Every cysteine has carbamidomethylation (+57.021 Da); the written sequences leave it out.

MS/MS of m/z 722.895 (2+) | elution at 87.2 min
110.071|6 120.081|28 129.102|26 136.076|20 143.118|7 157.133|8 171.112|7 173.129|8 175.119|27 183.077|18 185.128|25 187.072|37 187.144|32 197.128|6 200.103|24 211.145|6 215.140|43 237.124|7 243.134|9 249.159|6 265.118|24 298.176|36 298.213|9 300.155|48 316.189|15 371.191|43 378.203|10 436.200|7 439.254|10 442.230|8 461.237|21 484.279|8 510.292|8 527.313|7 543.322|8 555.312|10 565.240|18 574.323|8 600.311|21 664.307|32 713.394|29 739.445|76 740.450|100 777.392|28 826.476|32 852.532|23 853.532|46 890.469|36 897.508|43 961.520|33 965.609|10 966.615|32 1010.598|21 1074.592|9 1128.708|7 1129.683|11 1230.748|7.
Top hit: GELALAILVENM[Oxidation]R
Confidence: 99%
Modifications: oxidation on M12; Molecular formula: C62H109N17O20S; Monoisotopic mass: 1443.7756 Da; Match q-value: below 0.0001; Measured neutral mass: 1443.775 Da; Residues the ladder does not order: G1-E2, N11-M12
Matched peaks:
mz,ion
300.16,b3
897.51,y8-CH4SO
371.19,b4
187.07,b2
890.47,y7
961.52,y8
826.48,y7-CH4SO
664.31,y5
713.39,y6-CH4SO
777.39,y6
175.12,y1
600.31,y5-CH4SO
1010.60,y9-CH4SO
565.24,y4
555.31,b6
1074.59,y9
298.21,internal LAL
484.28,b5
436.20,y3
Probable second peptide in the scan: TLTYIIPVPGTLR (2+, m/z 722.43): b2 215.14, y5 543.32, y7 739.45, y8 852.53, y9 965.61

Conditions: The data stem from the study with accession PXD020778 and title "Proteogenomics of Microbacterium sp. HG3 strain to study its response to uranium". Sample organism: Microbacterium sp. The study examines the proteome of Microbacterium sp. HG3 exposed to 10 µM uranyl nitrate compared with unexposed control cultures. Samples were taken 30 min, 4 h and 24 h after exposure, and spectra were searched against a protein database derived from the strain's complete genome. The sample: strain: HG3. Proteins were cut into peptides with trypsin. Instrument of acquisition: Q Exactive HF.